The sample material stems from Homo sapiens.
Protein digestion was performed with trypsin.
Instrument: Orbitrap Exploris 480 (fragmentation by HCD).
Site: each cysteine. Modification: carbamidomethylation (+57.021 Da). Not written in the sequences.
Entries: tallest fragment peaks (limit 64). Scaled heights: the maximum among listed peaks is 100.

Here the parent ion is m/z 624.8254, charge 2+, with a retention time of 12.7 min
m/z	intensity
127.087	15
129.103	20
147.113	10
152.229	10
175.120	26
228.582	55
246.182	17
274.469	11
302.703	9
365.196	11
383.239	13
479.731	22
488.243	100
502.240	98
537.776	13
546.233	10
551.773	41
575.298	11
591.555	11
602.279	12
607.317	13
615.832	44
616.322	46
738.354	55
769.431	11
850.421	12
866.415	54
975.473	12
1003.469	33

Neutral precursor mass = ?
In daltons, 1247.636, from (m/z − 1.00728) × 2.

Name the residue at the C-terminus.
That is lysine (K).

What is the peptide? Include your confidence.
LREHSDQHVK
Assignment confidence: very strong, 99%

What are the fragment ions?
y1 = 147.113 | y2 = 246.182 | y3 = 383.239 | y7 = 850.421 | b6 = 738.354 | b7 = 866.415 | b8 = 1003.469 | b8^2+ = 502.240 | b9^2+ = 551.773 | y1-H2O = 129.103 | a8 = 975.473 | parent-NH3^2+ = 616.322 | internal QHV = 365.196

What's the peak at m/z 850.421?
m/z: 850.421 | Ion: y7 | Description: the last 7 residues (HSDQHVK), charge 1+

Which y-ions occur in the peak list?
y1, y2, y3 and y7.

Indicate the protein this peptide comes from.
Centrosomal protein of 135 kDa (CEP135, Q66GS9), residues 92 to 101.

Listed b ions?
b6, b7, b8 and b9.